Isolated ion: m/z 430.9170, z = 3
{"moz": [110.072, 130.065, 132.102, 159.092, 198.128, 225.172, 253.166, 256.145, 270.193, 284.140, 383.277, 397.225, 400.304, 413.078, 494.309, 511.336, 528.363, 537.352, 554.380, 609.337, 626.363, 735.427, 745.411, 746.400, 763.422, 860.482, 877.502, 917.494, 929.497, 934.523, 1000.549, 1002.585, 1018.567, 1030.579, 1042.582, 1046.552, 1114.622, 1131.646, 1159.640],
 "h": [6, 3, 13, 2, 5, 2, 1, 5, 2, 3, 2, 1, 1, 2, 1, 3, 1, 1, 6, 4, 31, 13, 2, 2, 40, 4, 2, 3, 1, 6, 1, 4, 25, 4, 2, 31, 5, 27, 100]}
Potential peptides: {"RLLQDHPWLL": "99%"}
PTMs: none
Precursor error: +3.7 ppm
Bonds covered: 8 of 9
Protein: ATP-citrate synthase (ACLY, P53396)
Taxon: Homo sapiens
Neutral mass: 1289.729 Da
Peak assignments: y1 at 132.102 | b2 at 270.193 | b3 at 383.277 | b4 at 511.336 | b5 at 626.363 | b6 at 763.422 | b7 at 860.482 | b8 at 1046.552 | b9 at 1159.640 | b2-17 at 253.166 | b4-17 at 494.309 | b5-17 at 609.337 | b6-18 at 745.411 | b6-17 at 746.400 | a6 at 735.427 | a8 at 1018.567 | a9 at 1131.646 | PW-28 internal at 256.145 | PW internal at 284.140 | PWL internal at 397.225 | immonium H at 110.072 | immonium W at 159.092

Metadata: Sample: Homo sapiens. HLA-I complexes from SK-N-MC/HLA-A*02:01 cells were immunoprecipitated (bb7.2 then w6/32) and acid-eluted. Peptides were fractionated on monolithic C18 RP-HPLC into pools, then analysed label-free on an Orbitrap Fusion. Recorded for this sample: run type: fraction series; strain: SK-N-MC expressing HLA-A*02:01; material: cells; health: Ewing sarcoma; treatment: untreated; extract: HLA class I peptides (bb7.2 immunoprecipitation); fraction: 6. Was there a digestion step? No, the peptides were measured without protease treatment. Spectra were acquired on Orbitrap Fusion.